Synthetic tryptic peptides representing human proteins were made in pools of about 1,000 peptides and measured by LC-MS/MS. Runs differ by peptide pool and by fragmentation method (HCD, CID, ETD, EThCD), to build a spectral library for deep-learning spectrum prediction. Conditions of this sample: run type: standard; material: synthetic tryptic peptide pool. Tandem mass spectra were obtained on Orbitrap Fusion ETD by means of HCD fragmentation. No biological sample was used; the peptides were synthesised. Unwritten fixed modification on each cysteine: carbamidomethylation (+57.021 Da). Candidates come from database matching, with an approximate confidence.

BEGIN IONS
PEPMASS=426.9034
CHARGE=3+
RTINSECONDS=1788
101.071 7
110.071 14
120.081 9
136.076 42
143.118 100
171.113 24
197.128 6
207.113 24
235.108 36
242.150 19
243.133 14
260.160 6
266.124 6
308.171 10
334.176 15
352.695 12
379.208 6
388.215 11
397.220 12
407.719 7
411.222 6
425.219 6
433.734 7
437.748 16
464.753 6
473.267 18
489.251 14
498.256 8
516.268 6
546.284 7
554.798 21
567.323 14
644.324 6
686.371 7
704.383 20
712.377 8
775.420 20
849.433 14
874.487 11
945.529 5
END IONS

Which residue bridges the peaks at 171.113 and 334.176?
The step is 163.063; tyrosine (Y) has residue mass 163.063 and matches it.

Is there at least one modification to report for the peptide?
None to report.

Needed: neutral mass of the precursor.
A neutral mass of 1277.688 Da follows from (m/z − 1.00728) × 3.

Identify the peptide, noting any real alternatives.
AVYAVAHGLHQL
Certainty: confident
Other candidates: -

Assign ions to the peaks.
143.118  a2
136.076  Y immonium
235.108  int YA
171.113  b2
207.113  int YA-28
554.798  y10^2
775.420  y7
704.383  y6
242.150  y2-18
473.267  y9^2
437.748  y8^2
334.176  b3
110.071  H immonium
567.323  y5
243.133  y2-17
352.695  y6^2
397.220  y3
874.487  y8
388.215  y7^2
308.171  int VAH
712.377  b7
101.071  Q immonium
546.284  y10-17^2
260.160  y2
379.208  y3-18
464.753  y9-17^2
266.124  int HQ
945.529  y9